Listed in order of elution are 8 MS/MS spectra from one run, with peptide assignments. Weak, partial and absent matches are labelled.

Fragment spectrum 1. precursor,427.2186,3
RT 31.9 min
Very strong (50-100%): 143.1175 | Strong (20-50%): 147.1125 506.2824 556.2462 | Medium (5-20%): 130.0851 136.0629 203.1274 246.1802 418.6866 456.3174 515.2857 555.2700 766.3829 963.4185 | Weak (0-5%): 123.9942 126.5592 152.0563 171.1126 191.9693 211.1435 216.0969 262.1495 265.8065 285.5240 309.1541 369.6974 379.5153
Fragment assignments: y1-NH3 = 130.0851, a2 = 143.1175, y1 = 147.1125, b2 = 171.1126, internal-PL = 211.1435, internal-SQ = 216.0969, y2 = 246.1802, y4 = 456.3174, y9-H3PO4(2+) = 506.2824, y9(2+) = 555.2700
Proposed peptide: GISQDRS[+79.9663]PLVK
Est. probability: 0.75
Competing matches: GIS[+79.9663]QDRSPLVK (confidence 0.15)
Observed mass: 1278.634 Da

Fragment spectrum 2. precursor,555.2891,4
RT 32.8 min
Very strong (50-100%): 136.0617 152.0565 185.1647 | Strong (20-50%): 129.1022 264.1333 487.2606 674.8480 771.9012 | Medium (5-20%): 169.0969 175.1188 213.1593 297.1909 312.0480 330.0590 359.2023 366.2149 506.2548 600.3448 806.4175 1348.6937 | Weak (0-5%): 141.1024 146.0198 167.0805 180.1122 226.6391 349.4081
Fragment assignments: internal-PA-CO = 141.1024, internal-PA = 169.0969, y1 = 175.1188, a2 = 185.1647, b2 = 213.1593, internal-PAK = 297.1909, y3 = 359.2023, y5 = 487.2606, y6 = 600.3448, y13(2+) = 674.8480, y15(2+) = 771.9012, y16-H3PO4(2+) = 806.4175, y13 = 1348.6937
Proposed peptide: VIPAKS[+79.9663]PPPPTHSTQLGAPSR
Est. probability: 0.90
Competing matches: none
Cleavages seen: 7 of 20
Observed mass: 2217.127 Da

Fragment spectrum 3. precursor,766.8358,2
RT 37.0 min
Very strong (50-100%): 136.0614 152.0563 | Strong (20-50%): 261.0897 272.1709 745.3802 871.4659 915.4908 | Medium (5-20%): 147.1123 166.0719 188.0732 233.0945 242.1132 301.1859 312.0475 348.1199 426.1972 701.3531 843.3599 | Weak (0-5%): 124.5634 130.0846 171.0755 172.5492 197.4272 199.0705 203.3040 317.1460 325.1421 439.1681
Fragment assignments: a2 = 233.0945, b2 = 261.0897, y2 = 272.1709, internal-STAG = 317.1460, b3 = 348.1199, y3 = 439.1681, y7-H3PO4 = 745.3802, y7 = 843.3599, y9-H3PO4 = 915.4908
Proposed peptide: MESTAGITTTTS[+79.9663]PR
Est. probability: 0.90
Competing matches: none
Cleavages seen: 5 of 13
Observed mass: 1531.657 Da

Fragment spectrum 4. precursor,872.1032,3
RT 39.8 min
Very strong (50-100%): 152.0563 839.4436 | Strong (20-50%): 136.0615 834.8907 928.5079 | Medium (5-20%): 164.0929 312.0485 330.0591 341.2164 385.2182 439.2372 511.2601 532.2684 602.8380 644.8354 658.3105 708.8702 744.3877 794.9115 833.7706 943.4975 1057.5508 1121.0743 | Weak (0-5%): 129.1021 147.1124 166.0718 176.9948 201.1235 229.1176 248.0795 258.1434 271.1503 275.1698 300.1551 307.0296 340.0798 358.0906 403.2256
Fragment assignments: y1-H2O = 129.1021, y1 = 147.1124, internal-SL = 201.1235, internal-VE = 229.1176, y2-NH3 = 258.1434, b2 = 271.1503, y2 = 275.1698, y3-H2O = 385.2182, y3 = 403.2256, b4-H3PO4 = 439.2372, b9-H3PO4(2+) = 511.2601, y4 = 532.2684, b12-H3PO4(2+) = 644.8354, b11(2+) = 658.3105, b14-H3PO4(2+) = 708.8702, b15-H3PO4(2+) = 744.3877, b16-H3PO4(2+) = 794.9115, b16-H2O(2+) = 834.8907, precursor-H3PO4(3+) = 839.4436, y8 = 928.5079, b19-H3PO4(2+) = 943.4975, b21-H3PO4(2+) = 1057.5508
Proposed peptide: RNS[+79.9663]VERPAEPVAGAATPSLVEQQK
Est. probability: 0.99
Competing matches: none
Cleavages seen: 7 of 23
Observed mass: 2613.288 Da

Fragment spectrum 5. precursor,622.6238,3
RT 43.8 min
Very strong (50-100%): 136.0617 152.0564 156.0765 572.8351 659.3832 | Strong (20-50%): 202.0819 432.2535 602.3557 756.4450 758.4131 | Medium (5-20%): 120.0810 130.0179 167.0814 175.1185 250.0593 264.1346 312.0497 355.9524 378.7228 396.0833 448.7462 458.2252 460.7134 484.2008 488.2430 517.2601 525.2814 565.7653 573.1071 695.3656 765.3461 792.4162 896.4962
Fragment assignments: y1 = 175.1185, b2 = 202.0819, y8(2+) = 378.7228, y4 = 432.2535, y10-H3PO4(2+) = 448.7462, y6 = 602.3557, y7 = 659.3832, y8 = 756.4450, y10-H3PO4 = 896.4962
Proposed peptide: SNIHSSVM[+15.9949]AS[+79.9663]PGGLSAVR
Est. probability: 0.75
Competing matches: SNIHSS[+79.9663]VM[+15.9949]ASPGGLSAVR (confidence 0.05); SNIHS[+79.9663]SVM[+15.9949]ASPGGLSAVR (confidence 0.05)
Observed mass: 1864.850 Da

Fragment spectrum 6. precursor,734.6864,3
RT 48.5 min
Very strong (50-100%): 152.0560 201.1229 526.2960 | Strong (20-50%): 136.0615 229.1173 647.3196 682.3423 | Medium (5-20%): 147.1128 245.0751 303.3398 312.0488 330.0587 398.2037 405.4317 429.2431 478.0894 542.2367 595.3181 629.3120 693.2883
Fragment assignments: y1 = 147.1128, a2 = 201.1229, b2 = 229.1173, y4 = 429.2431, y5 = 526.2960, b10(2+) = 542.2367, y6-H3PO4 = 595.3181, y7-H3PO4 = 682.3423, y6 = 693.2883
Proposed peptide: DLGTQNHTSELILSS[+79.9663]PPGQK
Est. probability: 0.80
Competing matches: DLGTQNHTSELILS[+79.9663]SPPGQK (confidence 0.10)
Observed mass: 2201.037 Da

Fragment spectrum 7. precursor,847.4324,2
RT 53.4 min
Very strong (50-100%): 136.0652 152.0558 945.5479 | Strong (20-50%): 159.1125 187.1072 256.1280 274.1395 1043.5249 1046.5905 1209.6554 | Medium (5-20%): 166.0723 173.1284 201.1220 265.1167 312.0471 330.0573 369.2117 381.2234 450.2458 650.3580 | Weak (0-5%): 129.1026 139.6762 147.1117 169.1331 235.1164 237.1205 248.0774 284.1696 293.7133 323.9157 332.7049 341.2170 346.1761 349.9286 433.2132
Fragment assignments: y1-H2O = 129.1026, y1 = 147.1117, a2 = 159.1125, internal-SI-CO = 173.1284, b2 = 187.1072, internal-SI = 201.1220, internal-PH = 235.1164, internal-YT-CO = 237.1205, b3-H2O = 256.1280, internal-YT = 265.1167, b3 = 274.1395, y2 = 284.1696, b4-H2O = 369.2117, y3 = 381.2234, y4-H3PO4 = 450.2458, y6-H3PO4 = 650.3580, y9-H3PO4 = 945.5479, y9 = 1043.5249, y10-H3PO4 = 1046.5905, y11-H3PO4 = 1209.6554
Proposed peptide: SVSIYTPVVSLS[+79.9663]PHK
Est. probability: 0.90
Competing matches: SVSIYTPVVS[+79.9663]LSPHK (confidence 0.05)
Cleavages seen: 6 of 14
Observed mass: 1692.850 Da

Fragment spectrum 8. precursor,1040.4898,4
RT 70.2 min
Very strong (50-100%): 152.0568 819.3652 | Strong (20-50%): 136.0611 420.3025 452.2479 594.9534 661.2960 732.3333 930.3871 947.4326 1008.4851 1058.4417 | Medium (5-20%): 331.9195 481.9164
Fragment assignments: b5 = 452.2479, y5 = 661.2960, y6 = 732.3333, y7 = 819.3652
Proposed peptide: GPLPSPTAGLEESSGQGPSS[+79.9663]PVALLGQVQDFQQSAEC[+57.0215]QPK
Est. probability: 0.30
Competing matches: GPLPSPTAGLEESSGQGPS[+79.9663]SPVALLGQVQDFQQSAEC[+57.0215]QPK (confidence 0.05); GPLPSPTAGLEES[+79.9663]SGQGPSSPVALLGQVQDFQQSAEC[+57.0215]QPK (confidence 0.05); GPLPSPTAGLEESS[+79.9663]GQGPSSPVALLGQVQDFQQSAEC[+57.0215]QPK (confidence 0.05)
Observed mass: 4157.930 Da

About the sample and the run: Sample origin: Homo sapiens. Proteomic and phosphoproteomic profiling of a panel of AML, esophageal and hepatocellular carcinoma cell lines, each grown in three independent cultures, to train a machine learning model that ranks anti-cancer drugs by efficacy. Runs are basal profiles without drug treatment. Recorded for this sample: material: cancer cell line. Protein cleavage by trypsin. These spectra were measured on Q Exactive Plus.